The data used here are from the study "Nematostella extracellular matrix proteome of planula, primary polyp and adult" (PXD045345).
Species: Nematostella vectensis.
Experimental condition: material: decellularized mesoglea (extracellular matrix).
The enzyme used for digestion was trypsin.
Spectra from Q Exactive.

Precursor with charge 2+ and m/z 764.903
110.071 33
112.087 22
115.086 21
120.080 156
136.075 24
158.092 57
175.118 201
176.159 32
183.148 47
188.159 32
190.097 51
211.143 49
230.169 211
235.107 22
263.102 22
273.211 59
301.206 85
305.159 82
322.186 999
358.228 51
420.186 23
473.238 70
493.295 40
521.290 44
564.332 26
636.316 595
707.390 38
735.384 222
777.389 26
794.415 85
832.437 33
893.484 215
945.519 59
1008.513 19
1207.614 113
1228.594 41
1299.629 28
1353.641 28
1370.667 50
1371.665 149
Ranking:
1. [+229.1629]-AGYDVPLFDFR [99%]
PTMs: a TMT 6/10/11-plex tag on the N-terminus | Elemental formula: C70[13C]4H106N15[15N]O19 | Theoretical neutral mass: 1527.7925 Da | Explained intensity: 89% | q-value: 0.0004
Peaks accounted for:
  112.09 R-NH3 immonium
  120.08 F immonium
  136.08 Y immonium
  158.09 y1-NH3
  175.12 y1
  183.15 internal PL-CO
  211.14 internal PL
  230.17 whole tag
  235.11 internal FD-CO
  263.10 internal FD
  273.21 a1
  301.21 b1
  305.16 y2-NH3
  322.19 y2
  358.23 b2
  420.19 y3-NH3
  473.24 internal PLFD
  493.30 a3
  521.29 b3
  636.32 b4
  707.39 a5
  735.38 b5
  777.39 y6-NH3
  794.42 y6
  832.44 b6
  893.48 y7
  945.52 b7
  1008.51 y8
  1207.61 b9
  1228.59 y10